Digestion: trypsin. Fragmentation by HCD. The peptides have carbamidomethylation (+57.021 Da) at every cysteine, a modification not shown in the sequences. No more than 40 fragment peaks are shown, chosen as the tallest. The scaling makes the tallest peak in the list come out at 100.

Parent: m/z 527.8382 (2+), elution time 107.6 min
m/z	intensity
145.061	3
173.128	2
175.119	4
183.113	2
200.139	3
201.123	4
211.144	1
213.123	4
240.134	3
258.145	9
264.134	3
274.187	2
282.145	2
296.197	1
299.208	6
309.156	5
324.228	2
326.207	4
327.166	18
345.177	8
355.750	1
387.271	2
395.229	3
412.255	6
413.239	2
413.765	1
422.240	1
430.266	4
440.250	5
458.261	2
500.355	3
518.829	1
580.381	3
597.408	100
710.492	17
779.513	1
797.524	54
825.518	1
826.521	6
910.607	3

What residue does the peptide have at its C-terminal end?
Residue: arginine (R).

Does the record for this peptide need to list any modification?
No, none.

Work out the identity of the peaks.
[(145.061, "b2"), (173.128, "int LS-CO"), (175.119, "y1"), (183.113, "int LS-H2O"), (201.123, "int LS"), (211.144, "int LP"), (240.134, "b3-H2O"), (258.145, "b3"), (274.187, "y2"), (299.208, "y5++"), (324.228, "int LPL"), (327.166, "b4-H2O"), (345.177, "b4"), (355.750, "y6++"), (387.271, "y3"), (430.266, "a5"), (440.250, "b5-H2O"), (458.261, "b5"), (500.355, "y4"), (518.829, "precursor-H2O++"), (580.381, "y5-NH3"), (597.408, "y5"), (710.492, "y6"), (779.513, "y7-H2O"), (797.524, "y7"), (910.607, "y8")]

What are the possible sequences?
SGLSLPLLVR
Confidence: 90%

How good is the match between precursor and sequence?
The calculated m/z comes out at 527.8346, for an error of +6.8 ppm.